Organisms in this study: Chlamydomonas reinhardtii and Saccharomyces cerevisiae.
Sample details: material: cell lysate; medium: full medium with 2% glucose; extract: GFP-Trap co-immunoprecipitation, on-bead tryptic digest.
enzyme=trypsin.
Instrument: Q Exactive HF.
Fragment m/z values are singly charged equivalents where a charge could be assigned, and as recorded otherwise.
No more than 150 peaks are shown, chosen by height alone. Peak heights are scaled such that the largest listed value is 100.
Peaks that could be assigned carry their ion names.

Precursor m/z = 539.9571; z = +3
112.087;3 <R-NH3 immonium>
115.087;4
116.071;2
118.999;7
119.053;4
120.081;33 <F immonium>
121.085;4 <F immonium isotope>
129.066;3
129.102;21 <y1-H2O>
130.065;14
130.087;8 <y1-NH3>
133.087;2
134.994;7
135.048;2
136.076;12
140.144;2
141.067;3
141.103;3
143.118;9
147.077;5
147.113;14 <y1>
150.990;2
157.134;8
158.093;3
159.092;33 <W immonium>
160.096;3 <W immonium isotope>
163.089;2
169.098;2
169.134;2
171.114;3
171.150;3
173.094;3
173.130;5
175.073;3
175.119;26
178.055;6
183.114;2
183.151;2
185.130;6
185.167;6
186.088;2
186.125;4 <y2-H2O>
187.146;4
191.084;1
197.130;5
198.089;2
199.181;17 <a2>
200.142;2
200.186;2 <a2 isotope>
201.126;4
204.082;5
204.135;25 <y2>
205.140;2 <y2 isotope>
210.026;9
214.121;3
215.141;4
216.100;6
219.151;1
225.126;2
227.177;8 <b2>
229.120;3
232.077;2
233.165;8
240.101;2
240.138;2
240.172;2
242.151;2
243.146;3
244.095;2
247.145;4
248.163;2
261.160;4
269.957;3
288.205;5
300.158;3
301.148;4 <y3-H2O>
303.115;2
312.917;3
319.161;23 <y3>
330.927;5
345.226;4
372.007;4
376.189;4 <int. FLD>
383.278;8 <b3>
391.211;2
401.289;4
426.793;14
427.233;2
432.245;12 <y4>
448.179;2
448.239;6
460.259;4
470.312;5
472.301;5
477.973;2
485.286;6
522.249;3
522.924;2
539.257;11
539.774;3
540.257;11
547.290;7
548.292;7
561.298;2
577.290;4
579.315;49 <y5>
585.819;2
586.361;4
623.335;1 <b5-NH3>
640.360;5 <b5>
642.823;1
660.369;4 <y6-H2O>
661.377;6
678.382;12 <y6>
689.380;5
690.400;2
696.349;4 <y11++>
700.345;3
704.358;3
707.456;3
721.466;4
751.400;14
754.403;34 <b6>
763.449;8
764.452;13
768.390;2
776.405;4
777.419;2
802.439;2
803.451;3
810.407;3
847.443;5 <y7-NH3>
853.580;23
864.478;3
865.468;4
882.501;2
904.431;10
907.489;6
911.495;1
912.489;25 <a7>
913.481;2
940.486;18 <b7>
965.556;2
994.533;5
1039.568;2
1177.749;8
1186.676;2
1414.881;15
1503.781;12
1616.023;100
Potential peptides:
* ILRPC[+57.0215]NWVFLDGK | firm, 99%
PTMs: carbamidomethylation on C5
Chemical formula: C75H116N20O18S
Monoisotopic mass: 1616.8497 Da
Precursor mass error: -0.2 ppm
Matched intensity: 37%
Backbone bonds with an ion: 10 of 12
Source protein: C-22 sterol desaturase ERG5 (ERG5, P54781)
Location: 145-157
Observed mass: 1616.849 Da
Residues the ladder does not order: P4-C5